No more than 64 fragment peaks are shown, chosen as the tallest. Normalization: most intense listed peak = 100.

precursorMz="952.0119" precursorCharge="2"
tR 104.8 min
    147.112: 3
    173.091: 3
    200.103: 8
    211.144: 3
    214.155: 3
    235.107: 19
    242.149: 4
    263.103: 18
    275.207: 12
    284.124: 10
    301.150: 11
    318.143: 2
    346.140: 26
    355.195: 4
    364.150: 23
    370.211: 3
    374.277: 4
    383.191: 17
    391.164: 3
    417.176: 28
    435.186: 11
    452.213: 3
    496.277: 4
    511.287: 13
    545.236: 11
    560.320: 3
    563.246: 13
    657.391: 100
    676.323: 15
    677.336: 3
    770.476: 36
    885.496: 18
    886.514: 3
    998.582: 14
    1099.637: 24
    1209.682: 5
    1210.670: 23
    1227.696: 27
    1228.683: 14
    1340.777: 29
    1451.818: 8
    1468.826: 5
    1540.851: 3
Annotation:
147.112  y1
275.207  y2
374.277  y3
657.391  y6
770.476  y7
885.496  y8
998.582  y9
1099.637  y10
1227.696  y11
1340.777  y12
1468.826  y13
263.103  b2
364.150  b3
435.186  b4
563.246  b5
676.323  b6
1209.682  y11-H2O
1210.670  y11-NH3
1451.818  y13-NH3
346.140  b3-H2O
417.176  b4-H2O
545.236  b5-H2O
235.107  a2
173.091  int TA
200.103  int AQ
211.144  int IP
214.155  int QI-CO
242.149  int QI
284.124  int PGE
301.150  int TAQ
370.211  int QIQ
383.191  int DIPG
511.287  int PGEVK
Rank 1: DFTAQIQTLDIPGEVKK, near certain, 99%
Modified residues: none; Molecular formula: C85H139N21O28; Calculated mass: 1902.0098 Da; Explained intensity: 93%; Cleavages seen: 13 of 16; Neutral mass: 1902.009 Da

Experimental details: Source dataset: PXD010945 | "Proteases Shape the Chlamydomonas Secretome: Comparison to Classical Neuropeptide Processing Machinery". Sample from Chlamydomonas reinhardtii. Recorded for this sample: material: soluble secretome of mating gametes; extract: SDS-PAGE gel slice, tryptic digest. Digested with trypsin. Source instrument: Orbitrap Fusion.